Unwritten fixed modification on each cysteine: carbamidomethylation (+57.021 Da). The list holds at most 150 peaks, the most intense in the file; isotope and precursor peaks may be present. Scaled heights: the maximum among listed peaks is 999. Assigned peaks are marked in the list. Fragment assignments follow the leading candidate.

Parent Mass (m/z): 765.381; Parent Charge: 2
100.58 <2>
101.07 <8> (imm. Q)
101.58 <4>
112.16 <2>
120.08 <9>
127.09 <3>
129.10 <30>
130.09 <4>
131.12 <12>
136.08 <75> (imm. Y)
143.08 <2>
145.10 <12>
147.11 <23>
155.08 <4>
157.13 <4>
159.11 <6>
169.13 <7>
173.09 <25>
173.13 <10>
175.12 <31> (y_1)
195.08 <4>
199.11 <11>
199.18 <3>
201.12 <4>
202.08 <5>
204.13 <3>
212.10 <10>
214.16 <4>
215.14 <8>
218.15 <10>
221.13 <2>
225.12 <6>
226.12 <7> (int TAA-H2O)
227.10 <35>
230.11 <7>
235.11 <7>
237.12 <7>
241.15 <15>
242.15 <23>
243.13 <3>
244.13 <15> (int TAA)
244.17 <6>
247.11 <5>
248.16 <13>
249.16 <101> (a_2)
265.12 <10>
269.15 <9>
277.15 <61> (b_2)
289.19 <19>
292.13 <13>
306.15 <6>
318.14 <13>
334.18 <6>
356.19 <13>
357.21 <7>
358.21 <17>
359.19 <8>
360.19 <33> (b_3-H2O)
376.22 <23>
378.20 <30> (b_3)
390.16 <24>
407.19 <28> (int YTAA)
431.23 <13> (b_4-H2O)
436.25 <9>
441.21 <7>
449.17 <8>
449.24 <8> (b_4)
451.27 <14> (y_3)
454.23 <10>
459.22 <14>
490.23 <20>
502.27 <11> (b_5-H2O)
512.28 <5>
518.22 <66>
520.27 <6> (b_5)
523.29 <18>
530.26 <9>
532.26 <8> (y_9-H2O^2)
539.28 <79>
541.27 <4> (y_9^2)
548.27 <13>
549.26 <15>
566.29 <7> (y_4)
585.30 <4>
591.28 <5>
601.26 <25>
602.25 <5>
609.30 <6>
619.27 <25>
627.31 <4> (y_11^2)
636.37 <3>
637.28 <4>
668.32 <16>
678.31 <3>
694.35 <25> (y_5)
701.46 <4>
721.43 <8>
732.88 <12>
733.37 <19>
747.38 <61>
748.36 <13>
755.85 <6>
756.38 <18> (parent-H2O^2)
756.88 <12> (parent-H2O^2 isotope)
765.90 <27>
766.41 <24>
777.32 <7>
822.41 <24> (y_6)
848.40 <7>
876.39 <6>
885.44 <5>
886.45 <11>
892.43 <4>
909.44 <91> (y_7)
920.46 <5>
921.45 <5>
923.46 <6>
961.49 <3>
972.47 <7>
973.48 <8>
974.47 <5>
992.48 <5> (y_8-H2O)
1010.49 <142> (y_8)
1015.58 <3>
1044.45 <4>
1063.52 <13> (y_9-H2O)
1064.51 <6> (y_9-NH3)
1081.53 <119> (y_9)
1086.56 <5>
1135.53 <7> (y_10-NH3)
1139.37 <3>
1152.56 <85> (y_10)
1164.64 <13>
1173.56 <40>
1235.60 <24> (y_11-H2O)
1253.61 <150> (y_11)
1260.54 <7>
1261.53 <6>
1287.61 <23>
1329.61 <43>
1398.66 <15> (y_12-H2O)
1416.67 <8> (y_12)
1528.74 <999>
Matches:
1) IYTAATSQQDYLR 0.99
Calculated monoisotopic mass: 1528.7522 Da; Explained intensity: 35%; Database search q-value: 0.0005

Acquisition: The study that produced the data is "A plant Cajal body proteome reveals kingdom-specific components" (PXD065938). The analysed material came from Nicotiana benthamiana. Digested with trypsin. Charge deconvolution was applied to those fragments whose charge was readable.